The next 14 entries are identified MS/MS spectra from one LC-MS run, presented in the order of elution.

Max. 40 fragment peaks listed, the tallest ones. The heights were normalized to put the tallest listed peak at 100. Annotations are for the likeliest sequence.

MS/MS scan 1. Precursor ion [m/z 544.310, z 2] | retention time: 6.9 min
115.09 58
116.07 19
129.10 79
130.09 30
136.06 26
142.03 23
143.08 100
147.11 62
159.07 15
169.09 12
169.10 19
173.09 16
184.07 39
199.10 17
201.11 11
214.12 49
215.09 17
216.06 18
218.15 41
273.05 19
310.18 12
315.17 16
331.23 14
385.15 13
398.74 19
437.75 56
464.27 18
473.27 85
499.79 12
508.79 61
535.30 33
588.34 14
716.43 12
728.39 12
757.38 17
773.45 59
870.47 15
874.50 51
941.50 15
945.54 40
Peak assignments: 147.11 y1, 218.15 y2, 331.23 y3, 588.34 y5, 716.43 y6, 773.45 y7, 874.50 y8, 437.75 y8++, 945.54 y9, 473.27 y9++, 508.79 y10++, 143.08 b2, 214.12 b3, 315.17 b4, 757.38 b8, 870.47 b9, 941.50 b10, 129.10 y1-H2O, 130.09 y1-NH3, 464.27 y9-H2O++, 499.79 y10-H2O++, 115.09 a2, 535.30 p-H2O++, 173.09 internal AT
Ranked matches:
- AAATGKQELAK, very strong
Elemental formula: C46H82N14O16
Monoisotopic mass: 1086.6033 Da
Intensity explained: 77%

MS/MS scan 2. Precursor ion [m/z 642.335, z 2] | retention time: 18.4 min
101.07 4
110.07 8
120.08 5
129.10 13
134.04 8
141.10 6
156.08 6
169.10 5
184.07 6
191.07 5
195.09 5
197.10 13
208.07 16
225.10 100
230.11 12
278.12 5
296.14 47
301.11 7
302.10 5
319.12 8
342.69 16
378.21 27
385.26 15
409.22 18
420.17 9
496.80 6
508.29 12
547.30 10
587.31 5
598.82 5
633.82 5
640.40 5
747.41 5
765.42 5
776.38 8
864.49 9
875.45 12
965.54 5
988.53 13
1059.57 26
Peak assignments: 134.04 y1, 191.07 y2, 319.12 y3, 420.17 y4, 776.38 y7, 875.45 y8, 988.53 y9, 1059.57 y10, 598.82 y11++, 225.10 b2, 296.14 b3, 409.22 b4, 508.29 b5, 765.42 b7, 864.49 b8, 965.54 b9, 547.30 b10++, 301.11 y3-H2O, 302.10 y3-NH3, 278.12 b3-H2O, 747.41 b7-H2O, 197.10 a2, 633.82 p-NH3++, 230.11 internal TQ, 101.07 imm(Q), 110.07 imm(H)
Ranked matches:
- SHAIVKEVTQGD, very strong
Elemental formula: C54H90N16O20
Monoisotopic mass: 1282.6517 Da
Intensity explained: 73%

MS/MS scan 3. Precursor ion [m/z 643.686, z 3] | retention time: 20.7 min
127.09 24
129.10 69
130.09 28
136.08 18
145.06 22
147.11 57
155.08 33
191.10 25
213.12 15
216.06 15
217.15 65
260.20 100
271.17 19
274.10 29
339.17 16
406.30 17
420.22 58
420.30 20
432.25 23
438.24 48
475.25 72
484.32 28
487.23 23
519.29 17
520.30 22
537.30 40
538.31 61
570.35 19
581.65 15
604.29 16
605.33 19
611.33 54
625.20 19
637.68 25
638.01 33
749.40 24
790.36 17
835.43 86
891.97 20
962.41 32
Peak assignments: 147.11 y1, 260.20 y2, 432.25 y4, 604.29 y6, 790.36 y8, 962.41 y10, 420.30 b7++, 484.32 b8++, 570.35 b10++, 749.40 b14++, 835.43 b16++, 891.97 b17++, 129.10 y1-H2O, 130.09 y1-NH3, 127.09 b2-NH3++, 637.68 p-H2O+++, 638.01 p-NH3+++
Ranked matches:
- LRIKKSIQGDGEGDGDLK, strong
Elemental formula: C81H141N25O29
Monoisotopic mass: 1928.0327 Da
Intensity explained: 46%

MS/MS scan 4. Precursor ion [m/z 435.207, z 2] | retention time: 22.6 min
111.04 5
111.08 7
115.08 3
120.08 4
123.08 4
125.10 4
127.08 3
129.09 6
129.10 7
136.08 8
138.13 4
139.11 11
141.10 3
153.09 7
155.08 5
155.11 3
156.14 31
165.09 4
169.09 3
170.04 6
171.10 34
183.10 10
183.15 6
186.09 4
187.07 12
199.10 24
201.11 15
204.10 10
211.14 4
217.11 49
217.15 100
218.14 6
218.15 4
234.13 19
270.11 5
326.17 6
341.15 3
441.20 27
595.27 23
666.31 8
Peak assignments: 204.10 y2, 211.14 b2, 326.17 b3, 441.20 b4, 595.27 b6, 666.31 b7, 186.09 y2-H2O, 187.07 y2-NH3, 183.15 a2
Ranked matches:
- PLDDPGANA, very strong
Elemental formula: C36H56N10O15
Monoisotopic mass: 868.3927 Da
Intensity explained: 20%

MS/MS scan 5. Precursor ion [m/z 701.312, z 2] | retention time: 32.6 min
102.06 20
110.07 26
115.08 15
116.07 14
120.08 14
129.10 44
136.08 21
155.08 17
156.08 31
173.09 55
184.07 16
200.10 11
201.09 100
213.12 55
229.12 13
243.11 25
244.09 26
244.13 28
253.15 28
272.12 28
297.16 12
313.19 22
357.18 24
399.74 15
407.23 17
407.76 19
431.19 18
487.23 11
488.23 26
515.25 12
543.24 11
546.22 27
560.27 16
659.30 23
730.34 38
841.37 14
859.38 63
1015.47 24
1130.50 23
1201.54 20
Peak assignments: 156.08 y1, 243.11 y2, 431.19 y4, 546.22 y5, 659.30 y6, 730.34 y7, 859.38 y8, 1015.47 y10, 1130.50 y11, 1201.54 y12, 201.09 b2, 272.12 b3, 543.24 b6, 841.37 y8-H2O, 173.09 a2, 244.13 a3, 515.25 a6, 229.12 internal VE, 244.09 internal ADG, 357.18 internal GVEA, 102.06 imm(E), 110.07 imm(H)
Ranked matches:
- AEADGVEALDSTSH, very strong
Elemental formula: C56H88N16O26
Monoisotopic mass: 1400.6056 Da
Intensity explained: 64%

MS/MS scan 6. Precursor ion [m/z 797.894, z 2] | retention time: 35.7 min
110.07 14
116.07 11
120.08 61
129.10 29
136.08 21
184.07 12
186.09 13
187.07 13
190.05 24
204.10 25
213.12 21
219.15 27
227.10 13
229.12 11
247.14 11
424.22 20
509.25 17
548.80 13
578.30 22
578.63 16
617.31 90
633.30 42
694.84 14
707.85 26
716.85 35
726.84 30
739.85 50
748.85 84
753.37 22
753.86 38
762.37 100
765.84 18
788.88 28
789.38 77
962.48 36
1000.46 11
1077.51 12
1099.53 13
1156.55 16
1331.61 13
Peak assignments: 204.10 y2, 578.30 y6, 962.48 y9, 1077.51 y10, 617.31 y11++, 247.14 b2, 633.30 b5, 509.25 b8++, 753.37 b13++, 186.09 y2-H2O, 187.07 y2-NH3, 1331.61 y12-NH3, 739.85 y13-NH3++, 1000.46 b8-NH3, 1099.53 b9-NH3, 1156.55 b10-NH3, 219.15 a2, 788.88 p-H2O++, 789.38 p-NH3++, 120.08 imm(F)
Ranked matches:
- VFDRDNNRVGFANA, very strong
Elemental formula: C68H103N23O22
Monoisotopic mass: 1593.7648 Da
Intensity explained: 52%

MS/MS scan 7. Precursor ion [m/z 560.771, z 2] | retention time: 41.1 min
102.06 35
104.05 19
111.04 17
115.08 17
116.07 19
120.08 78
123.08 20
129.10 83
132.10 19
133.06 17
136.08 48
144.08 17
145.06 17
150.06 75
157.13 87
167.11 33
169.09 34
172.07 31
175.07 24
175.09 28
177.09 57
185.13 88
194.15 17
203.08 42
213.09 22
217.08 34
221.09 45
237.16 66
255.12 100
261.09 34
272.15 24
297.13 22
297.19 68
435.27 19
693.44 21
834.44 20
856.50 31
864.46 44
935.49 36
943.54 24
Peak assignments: 150.06 y1, 834.44 y8, 172.07 b2, 261.09 y2-H2O, 144.08 a2, 102.06 imm(E), 104.05 imm(M)
Ranked matches:
- NGDGKLGLSEM, strong
Elemental formula: C45H77N13O18S
Monoisotopic mass: 1119.5230 Da
Intensity explained: 15%

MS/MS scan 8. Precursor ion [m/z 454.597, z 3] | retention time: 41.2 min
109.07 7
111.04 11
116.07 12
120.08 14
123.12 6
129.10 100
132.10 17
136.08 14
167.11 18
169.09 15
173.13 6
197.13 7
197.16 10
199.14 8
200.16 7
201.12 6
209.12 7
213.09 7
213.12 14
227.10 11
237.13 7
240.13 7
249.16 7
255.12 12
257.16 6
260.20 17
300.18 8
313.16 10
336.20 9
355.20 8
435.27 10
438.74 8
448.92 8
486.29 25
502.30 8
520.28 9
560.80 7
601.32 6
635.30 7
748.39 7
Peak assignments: 132.10 y1, 260.20 y2, 486.29 y4, 601.32 y5, 560.80 y9++, 520.28 b4, 438.74 b7++, 448.92 p-NH3+++, 355.20 internal PEK, 136.08 imm(Y)
Ranked matches:
- KLYDKIDPEKL, very strong
Elemental formula: C63H104N14O19
Monoisotopic mass: 1360.7602 Da
Intensity explained: 25%

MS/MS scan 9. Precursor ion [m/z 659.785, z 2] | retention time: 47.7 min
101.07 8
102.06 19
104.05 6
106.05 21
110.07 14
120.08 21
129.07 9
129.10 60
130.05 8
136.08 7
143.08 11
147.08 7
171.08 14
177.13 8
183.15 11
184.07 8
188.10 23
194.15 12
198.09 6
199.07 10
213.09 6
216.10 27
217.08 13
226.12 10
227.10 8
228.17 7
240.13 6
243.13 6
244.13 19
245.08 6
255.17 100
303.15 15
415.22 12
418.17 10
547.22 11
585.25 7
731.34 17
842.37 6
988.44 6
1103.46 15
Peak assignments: 303.15 y2, 418.17 y3, 547.22 y4, 731.34 y6, 988.44 y8, 1103.46 y9, 216.10 b2, 842.37 y7-NH3, 198.09 b2-H2O, 199.07 b2-NH3, 188.10 a2, 101.07 imm(Q), 102.06 imm(E), 110.07 imm(H), 120.08 imm(F)
Ranked matches:
- NTDEQALEDHF, very strong
Elemental formula: C55H79N15O23
Monoisotopic mass: 1317.5473 Da
Intensity explained: 35%

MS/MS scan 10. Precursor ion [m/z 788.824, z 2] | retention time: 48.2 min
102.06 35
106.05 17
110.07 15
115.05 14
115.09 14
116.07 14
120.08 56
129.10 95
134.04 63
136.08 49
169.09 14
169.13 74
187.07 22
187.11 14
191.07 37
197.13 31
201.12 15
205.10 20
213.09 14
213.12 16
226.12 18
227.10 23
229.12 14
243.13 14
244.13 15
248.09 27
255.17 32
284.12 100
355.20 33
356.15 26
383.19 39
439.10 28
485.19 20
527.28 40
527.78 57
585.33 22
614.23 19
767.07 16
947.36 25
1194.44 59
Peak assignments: 134.04 y1, 191.07 y2, 248.09 y3, 1194.44 y11, 187.07 b2, 284.12 b3, 383.19 b4, 355.20 a4, 356.15 internal PEE, 485.19 internal PEEE, 614.23 internal PEEEE, 102.06 imm(E), 120.08 imm(F)
Ranked matches:
- ADPVPEEEEGFEGGD, strong
Elemental formula: C66H93N15O30
Monoisotopic mass: 1575.6213 Da
Intensity explained: 43%

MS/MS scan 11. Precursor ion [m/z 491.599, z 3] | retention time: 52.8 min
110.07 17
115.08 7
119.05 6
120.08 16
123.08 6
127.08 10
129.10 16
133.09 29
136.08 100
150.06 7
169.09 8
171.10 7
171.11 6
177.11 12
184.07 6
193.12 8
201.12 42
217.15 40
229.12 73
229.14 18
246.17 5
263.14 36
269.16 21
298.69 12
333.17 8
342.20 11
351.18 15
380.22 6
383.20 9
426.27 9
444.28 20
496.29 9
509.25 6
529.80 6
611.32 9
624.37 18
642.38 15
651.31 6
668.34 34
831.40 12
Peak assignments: 269.16 y2, 383.20 y3, 496.29 y4, 611.32 y5, 668.34 y6, 831.40 y7, 444.28 b4, 642.38 b6, 651.31 y6-NH3, 426.27 b4-H2O, 624.37 b6-H2O, 110.07 imm(H), 136.08 imm(Y)
Ranked matches:
- KLTTPTYGDLNHL, very strong
Elemental formula: C66H105N17O21
Monoisotopic mass: 1471.7671 Da
Intensity explained: 40%

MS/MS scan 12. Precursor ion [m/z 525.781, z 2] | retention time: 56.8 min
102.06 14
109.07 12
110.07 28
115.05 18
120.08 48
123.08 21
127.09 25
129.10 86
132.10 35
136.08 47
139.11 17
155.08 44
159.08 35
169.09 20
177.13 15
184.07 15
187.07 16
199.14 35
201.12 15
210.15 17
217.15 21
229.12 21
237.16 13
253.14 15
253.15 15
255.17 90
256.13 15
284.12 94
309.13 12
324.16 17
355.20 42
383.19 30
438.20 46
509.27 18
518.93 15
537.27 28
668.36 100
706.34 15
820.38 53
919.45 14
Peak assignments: 132.10 y1, 668.36 y6, 155.08 b2, 284.12 b3, 383.19 b4, 706.34 b7, 820.38 b8, 919.45 b9, 127.09 a2, 256.13 a3, 355.20 a4, 324.16 internal PPE, 438.20 internal PPEN, 537.27 internal PPENV, 102.06 imm(E)
Ranked matches:
- GPEVPPENVL, very strong
Elemental formula: C47H75N11O16
Monoisotopic mass: 1049.5393 Da
Intensity explained: 46%

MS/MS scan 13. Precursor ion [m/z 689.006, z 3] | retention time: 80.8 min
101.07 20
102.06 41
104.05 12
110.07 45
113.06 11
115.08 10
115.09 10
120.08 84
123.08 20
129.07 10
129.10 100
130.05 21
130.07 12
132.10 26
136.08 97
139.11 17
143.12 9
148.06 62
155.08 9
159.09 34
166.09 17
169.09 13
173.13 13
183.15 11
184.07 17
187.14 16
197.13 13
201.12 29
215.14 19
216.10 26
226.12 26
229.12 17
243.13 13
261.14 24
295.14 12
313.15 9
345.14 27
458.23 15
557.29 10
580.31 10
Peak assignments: 148.06 y1, 261.14 y2, 216.10 b2, 345.14 b3, 458.23 b4, 557.29 b5, 130.05 y1-H2O, 243.13 y2-H2O, 295.14 internal PQS-H2O, 313.15 internal PQS, 101.07 imm(Q), 102.06 imm(E), 136.08 imm(Y)
Ranked matches:
- TNEIVEEQYTPQSLATLE, strong
Elemental formula: C89H141N21O35
Monoisotopic mass: 2063.9899 Da
Intensity explained: 38%

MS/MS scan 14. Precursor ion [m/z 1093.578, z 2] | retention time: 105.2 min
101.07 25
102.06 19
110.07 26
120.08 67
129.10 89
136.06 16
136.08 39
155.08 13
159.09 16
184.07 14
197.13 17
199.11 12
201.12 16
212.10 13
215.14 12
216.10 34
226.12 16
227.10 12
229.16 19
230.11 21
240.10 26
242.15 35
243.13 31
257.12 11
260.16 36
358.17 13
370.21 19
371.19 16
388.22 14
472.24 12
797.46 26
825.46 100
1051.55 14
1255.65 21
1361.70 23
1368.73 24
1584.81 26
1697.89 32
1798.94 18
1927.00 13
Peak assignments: 260.16 y2, 388.22 y3, 1361.70 y12, 216.10 b2, 825.46 b8, 1051.55 b10, 1255.65 b12, 1368.73 b13, 1584.81 b15, 1697.89 b16, 1798.94 b17, 1927.00 b18, 242.15 y2-H2O, 243.13 y2-NH3, 370.21 y3-H2O, 371.19 y3-NH3, 472.24 y4-NH3, 797.46 a8, 197.13 internal VP, 199.11 internal PE-CO, 201.12 internal LS, 212.10 internal TQ-H2O, 215.14 internal LT, 227.10 internal PE, 230.11 internal TQ, 257.12 internal QQ, 358.17 internal TQQ, 101.07 imm(Q), 102.06 imm(E), 120.08 imm(F)
Ranked matches:
- TNVPRASVPEGFLSELTQQL, strong
Elemental formula: C96H156N26O32
Monoisotopic mass: 2185.1379 Da
Intensity explained: 73%

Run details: The sample was prepared from Mus musculus. Peptidome map of seven metabolically active mouse tissues (liver, muscle, ileum, brain, pancreas, epididymal and subcutaneous fat) from four diabetes-research mouse groups: leptin receptor-deficient db/db versus db/+ on C57BL/KS, and C57BL/6J on low-fat versus high-fat diet, with 12 animals per group. The data were used to train a machine learning model that ranks candidate bioactive peptides, some of which were then tested for function. Protease treatment was omitted before the peptides were measured. The fragments were produced by HCD.